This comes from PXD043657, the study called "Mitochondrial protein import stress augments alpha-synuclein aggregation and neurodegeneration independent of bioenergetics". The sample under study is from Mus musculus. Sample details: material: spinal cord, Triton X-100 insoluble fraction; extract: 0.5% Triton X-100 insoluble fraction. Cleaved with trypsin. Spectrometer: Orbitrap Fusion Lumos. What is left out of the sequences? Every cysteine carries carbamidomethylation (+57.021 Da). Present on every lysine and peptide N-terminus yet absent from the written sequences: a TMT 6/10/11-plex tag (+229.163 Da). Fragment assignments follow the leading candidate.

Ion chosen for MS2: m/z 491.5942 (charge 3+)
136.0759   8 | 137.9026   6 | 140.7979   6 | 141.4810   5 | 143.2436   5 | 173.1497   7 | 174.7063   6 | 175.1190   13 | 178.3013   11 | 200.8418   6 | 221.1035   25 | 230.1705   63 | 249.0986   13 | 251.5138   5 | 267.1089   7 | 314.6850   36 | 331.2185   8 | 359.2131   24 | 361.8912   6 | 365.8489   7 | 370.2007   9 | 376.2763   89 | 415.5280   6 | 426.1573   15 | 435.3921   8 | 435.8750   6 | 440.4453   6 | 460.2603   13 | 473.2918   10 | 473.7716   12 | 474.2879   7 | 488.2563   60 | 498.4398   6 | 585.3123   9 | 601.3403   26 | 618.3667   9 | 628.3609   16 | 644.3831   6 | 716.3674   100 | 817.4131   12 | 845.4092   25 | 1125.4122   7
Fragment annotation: y1 +K = 376.2763, y3 +HD = 628.3609, y3++ = 314.6850, b1 +E = 359.2131, b2 +E = 488.2563, b3 +L = 601.3403, b4 +D = 716.3674, b5 +E = 845.4092, y2-H2O = 473.2918, y4-H2O++ = 370.2007, a1 = 331.2185, a2 = 460.2603, a5 = 817.4131, int(EH-H2O) = 249.0986, int(EH) = 267.1089, tag ion = 230.1705
Plausible peptides: {"EELDEHDK": "almost certain"}
Modified residues: only the fixed ones
Formula: C57[13C]8H103N13[15N]2O23
Calculated mass: 1471.7560 Da
Precursor mass error: +3.2 ppm
Protein: Thyroid hormone receptor-associated protein 3 (Thrap3, Q569Z6)
Stretches of unproven order: H6-D7